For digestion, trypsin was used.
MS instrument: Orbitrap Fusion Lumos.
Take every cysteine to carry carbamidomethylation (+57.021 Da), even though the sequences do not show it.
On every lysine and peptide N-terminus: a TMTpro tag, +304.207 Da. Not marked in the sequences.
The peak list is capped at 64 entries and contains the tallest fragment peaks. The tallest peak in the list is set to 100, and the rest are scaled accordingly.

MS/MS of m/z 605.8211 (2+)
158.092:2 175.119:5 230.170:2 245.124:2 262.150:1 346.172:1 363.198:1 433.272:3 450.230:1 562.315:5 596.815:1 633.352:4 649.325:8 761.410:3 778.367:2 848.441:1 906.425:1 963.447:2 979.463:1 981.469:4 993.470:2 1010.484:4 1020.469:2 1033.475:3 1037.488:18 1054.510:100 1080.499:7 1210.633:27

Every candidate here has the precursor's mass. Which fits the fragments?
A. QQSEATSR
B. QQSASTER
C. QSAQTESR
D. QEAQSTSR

D; QEAQSTSR. b and y ion matches: 6 for A, 3 for B, 5 for C and 11 for D.

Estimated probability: 99%
Identified fragments: y1 at 175.119, y2 at 262.150, y3 at 363.198, y4 at 450.230, y6 at 649.325, y7 at 778.367, b1 at 433.272, b2 at 562.315, b3 at 633.352, b4 at 761.410, b5 at 848.441, y1-NH3 at 158.092, y2-NH3 at 245.124, y3-NH3 at 346.172, prec-H2O(2+) at 596.815, prec at 1210.633